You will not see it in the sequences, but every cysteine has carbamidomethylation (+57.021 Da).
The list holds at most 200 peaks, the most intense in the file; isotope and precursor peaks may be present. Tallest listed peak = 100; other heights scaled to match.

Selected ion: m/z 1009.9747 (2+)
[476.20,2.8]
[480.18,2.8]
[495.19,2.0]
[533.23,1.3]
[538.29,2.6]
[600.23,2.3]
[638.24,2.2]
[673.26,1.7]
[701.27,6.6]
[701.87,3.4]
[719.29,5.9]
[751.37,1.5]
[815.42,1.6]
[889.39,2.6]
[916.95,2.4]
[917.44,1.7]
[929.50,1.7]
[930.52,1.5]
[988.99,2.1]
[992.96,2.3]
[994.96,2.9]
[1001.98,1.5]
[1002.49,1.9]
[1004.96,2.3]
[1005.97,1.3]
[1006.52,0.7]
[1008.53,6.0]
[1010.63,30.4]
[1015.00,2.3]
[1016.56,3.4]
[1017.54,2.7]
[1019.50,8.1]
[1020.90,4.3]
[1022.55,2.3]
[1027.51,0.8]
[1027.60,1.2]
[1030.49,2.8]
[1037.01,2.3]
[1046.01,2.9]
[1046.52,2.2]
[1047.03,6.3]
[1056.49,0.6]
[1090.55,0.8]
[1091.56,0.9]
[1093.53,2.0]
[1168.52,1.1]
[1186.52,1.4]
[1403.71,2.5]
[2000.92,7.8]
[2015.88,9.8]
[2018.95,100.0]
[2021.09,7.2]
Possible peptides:
1. GEGTDSATPLAWSHAEYVK, 90%
PTMs: none | Chemical formula: C89H131N23O31 | Share of listed intensity explained: 48% | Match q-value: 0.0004 | Protein: Glucoamylase (CCNA_02365, A0A0H3C8W2) | Protein positions: 730-748 | Neutral mass: 2017.935 Da | Stretches of unproven order: G1-E2, G3-T8, P9-L10, W12-A15, E16-K19
Peak labels: 538.29 y4 | 600.23 b7-H2O | 701.27 b8-H2O | 719.29 b8 | 815.42 y7-H2O | 916.95 y17²⁺ | 1019.50 y8 | 1090.55 y9 | 1091.56 y9+i | 1168.52 b12-H2O | 2018.95 p

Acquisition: Species sampled: Caulobacter vibrioides NA1000. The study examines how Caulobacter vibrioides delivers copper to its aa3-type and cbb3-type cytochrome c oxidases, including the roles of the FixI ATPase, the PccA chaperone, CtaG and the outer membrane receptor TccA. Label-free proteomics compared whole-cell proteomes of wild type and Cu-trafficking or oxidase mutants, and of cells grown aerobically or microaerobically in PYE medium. Experimental condition: strain: NA1000; material: whole cells. Proteins were subjected to digestion with trypsin. Mass spectrometer used: timsTOF Pro.